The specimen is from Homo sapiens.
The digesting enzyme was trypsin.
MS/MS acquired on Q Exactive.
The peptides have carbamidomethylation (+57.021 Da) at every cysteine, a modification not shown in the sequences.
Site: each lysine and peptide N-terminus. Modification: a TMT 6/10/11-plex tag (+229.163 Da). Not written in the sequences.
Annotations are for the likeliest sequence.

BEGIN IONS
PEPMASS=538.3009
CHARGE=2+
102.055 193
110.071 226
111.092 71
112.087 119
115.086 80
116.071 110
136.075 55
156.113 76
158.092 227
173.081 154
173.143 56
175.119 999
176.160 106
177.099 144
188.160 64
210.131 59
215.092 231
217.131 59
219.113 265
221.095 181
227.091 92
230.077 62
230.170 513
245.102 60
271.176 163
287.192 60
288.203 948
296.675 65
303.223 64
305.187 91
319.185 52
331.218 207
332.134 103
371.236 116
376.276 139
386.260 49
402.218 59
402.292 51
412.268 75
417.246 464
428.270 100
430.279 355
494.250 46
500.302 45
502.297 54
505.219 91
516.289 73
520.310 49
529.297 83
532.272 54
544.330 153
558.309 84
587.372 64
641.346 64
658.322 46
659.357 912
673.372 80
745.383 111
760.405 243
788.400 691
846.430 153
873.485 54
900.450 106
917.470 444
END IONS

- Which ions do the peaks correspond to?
  imm E (102.055) | imm R-NH3 (112.087) | y1-NH3 (158.092) | y1 (175.119) | int(ND) (230.077) | tag ion (230.170) | y2-NH3 (271.176) | y2 (288.203) | a1 (303.223) | b1 (331.218) | a2 (402.292) | y3 (417.246) | parent-H2O 2+ (529.297) | y4 (532.272) | b3 (544.330) | b4-H2O (641.346) | b4 (659.357) | y6 (745.383) | a5 (760.405) | b5 (788.400)

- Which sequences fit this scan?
  TVNDELR [98%]